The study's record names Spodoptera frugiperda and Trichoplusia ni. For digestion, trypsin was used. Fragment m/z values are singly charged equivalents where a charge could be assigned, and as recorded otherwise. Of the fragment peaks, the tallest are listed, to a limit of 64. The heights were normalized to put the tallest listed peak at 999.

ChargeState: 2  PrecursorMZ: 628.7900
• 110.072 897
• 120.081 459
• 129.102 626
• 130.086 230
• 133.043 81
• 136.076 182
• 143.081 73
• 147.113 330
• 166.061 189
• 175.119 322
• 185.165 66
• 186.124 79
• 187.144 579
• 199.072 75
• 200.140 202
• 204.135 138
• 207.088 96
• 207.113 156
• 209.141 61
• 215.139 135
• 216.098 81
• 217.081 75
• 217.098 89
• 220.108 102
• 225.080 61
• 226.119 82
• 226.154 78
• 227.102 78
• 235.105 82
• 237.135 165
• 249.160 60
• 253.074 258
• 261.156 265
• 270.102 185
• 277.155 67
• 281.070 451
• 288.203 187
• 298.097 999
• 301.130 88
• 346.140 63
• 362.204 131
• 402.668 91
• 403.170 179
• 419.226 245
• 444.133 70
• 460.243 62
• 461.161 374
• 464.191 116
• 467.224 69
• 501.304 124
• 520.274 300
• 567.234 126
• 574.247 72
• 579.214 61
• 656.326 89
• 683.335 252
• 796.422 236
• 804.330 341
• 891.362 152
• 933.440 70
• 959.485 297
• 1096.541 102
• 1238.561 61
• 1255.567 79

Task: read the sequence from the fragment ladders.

Taking the precursor at m/z 628.7900 with its charge of 2+, we get a neutral mass of 1255.565 Da.

y ladder as read from the C-terminus, with water plus a proton (19.018) as the base:
y1 147.113: +128.095 = K
y2 204.135: +57.022 = G
y3 261.156: +57.021 = G
y4 362.204: +101.048 = T
y5 419.226: +57.022 = G
y6 520.274: +101.048 = T
y7 683.335: +163.061 = Y
y8 796.422: +113.087 = L/I
y9 959.485: +163.063 = Y
y10 1096.541: +137.056 = H
Interval from the last y ion to the full peptide (MH+): 160.03 = C(+57.02)

With a proton (1.007) as the starting point, the b ladder from the N-terminus reads:
b2 298.097: +297.090 = a mass that would fit C(+57.02) + H
b3 461.161: +163.064 = Y
b4 574.247: +113.086 = L/I

Matched to C[Carbamidomethyl]HYLYTGTGGK, 1255.566 Da calc. Caveat: nothing in these steps tells L from I.

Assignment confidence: 99%
Ions assigned:
147.11: y1 +K
204.14: y2 +G
261.16: y3 +G
362.20: y4 +T
419.23: y5 +G
520.27: y6 +T
683.34: y7 +Y
796.42: y8 +L
959.49: y9 +Y
1096.54: y10 +H
298.10: b2 +C[Carbamidomethyl]H
461.16: b3 +Y
574.25: b4 +L
129.10: y1-H2O
130.09: y1-NH3
186.12: y2-H2O
133.04: a1
270.10: a2
216.10: internal-GTG
249.16: internal-YL-CO
277.16: internal-YL
301.13: internal-HY
110.07: H immonium
136.08: Y immonium